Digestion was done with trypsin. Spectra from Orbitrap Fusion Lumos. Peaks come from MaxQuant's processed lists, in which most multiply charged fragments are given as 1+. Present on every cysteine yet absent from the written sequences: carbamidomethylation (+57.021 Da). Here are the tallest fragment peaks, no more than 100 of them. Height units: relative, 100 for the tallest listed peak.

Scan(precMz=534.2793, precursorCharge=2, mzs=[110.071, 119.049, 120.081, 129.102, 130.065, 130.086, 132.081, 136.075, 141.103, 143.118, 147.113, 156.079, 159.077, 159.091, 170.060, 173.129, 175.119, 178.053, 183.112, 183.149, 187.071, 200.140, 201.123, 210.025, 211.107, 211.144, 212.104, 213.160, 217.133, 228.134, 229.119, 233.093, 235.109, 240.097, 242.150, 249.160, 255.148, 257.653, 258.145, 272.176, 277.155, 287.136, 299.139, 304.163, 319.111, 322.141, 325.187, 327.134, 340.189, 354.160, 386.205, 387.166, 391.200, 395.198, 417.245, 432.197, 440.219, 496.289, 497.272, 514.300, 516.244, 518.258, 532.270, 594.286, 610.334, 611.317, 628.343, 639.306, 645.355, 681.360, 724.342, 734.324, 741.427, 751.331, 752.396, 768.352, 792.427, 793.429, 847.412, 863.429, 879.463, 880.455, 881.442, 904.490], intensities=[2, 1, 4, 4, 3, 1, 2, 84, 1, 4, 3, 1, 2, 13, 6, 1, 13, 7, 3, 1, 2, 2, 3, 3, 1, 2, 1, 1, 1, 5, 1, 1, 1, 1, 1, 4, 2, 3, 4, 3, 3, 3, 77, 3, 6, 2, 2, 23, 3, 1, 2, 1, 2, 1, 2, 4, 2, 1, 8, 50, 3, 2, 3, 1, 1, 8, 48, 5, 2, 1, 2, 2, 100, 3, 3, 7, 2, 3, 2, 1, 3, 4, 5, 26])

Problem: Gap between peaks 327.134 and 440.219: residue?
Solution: The gap amounts to 113.085; the matching residue is leucine or isoleucine (L/I) at residue mass 113.084.

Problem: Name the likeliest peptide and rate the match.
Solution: YYLNPLER
Certainty: very strong, 99%

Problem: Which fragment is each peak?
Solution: Y immonium at 136.075; y1+ at 175.119; int(PL-CO) at 183.149; int(LN-CO) at 200.140; int(PL) at 211.144; int(NP) at 212.104; int(LN) at 228.134; int(YL-CO) at 249.160; y4++ at 257.653; int(YL) at 277.155; y2-NH3+ at 287.136; a2+ at 299.139; y2+ at 304.163; int(LNP) at 325.187; b2+ at 327.134; int(PLE) at 340.189; int(YLN) at 391.200; y3+ at 417.245; b3+ at 440.219; y4-H2O+ at 496.289; y4-NH3+ at 497.272; y4+ at 514.300; y5-H2O+ at 610.334; y5-NH3+ at 611.317; y5+ at 628.343; y6+ at 741.427; y7+ at 904.490